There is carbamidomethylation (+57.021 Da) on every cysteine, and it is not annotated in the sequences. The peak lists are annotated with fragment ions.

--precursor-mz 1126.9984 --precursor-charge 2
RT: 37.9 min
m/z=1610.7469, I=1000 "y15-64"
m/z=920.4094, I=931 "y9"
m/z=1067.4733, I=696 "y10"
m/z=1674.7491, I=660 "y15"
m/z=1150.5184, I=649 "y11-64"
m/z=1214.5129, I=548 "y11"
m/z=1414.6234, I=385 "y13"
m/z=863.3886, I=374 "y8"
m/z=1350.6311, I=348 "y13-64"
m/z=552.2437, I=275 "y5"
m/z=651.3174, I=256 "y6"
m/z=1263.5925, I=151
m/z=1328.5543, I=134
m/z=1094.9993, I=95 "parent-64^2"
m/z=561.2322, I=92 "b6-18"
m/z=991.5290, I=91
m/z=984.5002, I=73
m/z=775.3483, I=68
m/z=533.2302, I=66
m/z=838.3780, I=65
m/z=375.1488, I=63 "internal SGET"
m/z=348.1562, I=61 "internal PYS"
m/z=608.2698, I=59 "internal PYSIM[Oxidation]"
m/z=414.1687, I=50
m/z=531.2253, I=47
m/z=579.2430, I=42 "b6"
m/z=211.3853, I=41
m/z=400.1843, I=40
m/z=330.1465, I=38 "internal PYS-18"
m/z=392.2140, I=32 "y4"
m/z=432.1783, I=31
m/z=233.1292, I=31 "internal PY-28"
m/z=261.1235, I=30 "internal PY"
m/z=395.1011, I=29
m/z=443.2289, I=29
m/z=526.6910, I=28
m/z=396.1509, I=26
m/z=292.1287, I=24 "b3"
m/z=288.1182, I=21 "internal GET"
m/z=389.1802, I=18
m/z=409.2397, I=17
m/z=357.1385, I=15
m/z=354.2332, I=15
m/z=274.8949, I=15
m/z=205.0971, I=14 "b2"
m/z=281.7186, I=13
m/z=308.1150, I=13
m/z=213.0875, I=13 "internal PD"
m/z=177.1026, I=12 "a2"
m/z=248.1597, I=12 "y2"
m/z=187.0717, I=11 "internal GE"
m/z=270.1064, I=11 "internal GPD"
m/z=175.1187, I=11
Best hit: GFSGETPYSIM[Oxidation]FGPDVCGSTK (prob. 99%)
Mods: oxidation on M11
Molecular formula: C98H145N23O34S2
Matched intensity: 86%
Protein match: Calreticulin (PPAR00522_LOCUS11289, A0A7S0YGD2)
Measured neutral mass: 2251.982 Da
Residues the ladder does not order: G1-F2, G4-T6, P7-Y8, S9-I10, P14-D15, G18-S19, T20-K21

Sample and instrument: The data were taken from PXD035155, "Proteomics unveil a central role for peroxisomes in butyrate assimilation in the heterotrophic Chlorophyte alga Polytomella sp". Sample species: Polytomella sp. SAG 198.80. Experimental condition: strain: SAG 198.80; material: cells; medium: HBP medium with butyrate (1 gC/L); time: exponential growth phase. The protease used was trypsin. Spectra from Q Exactive HF.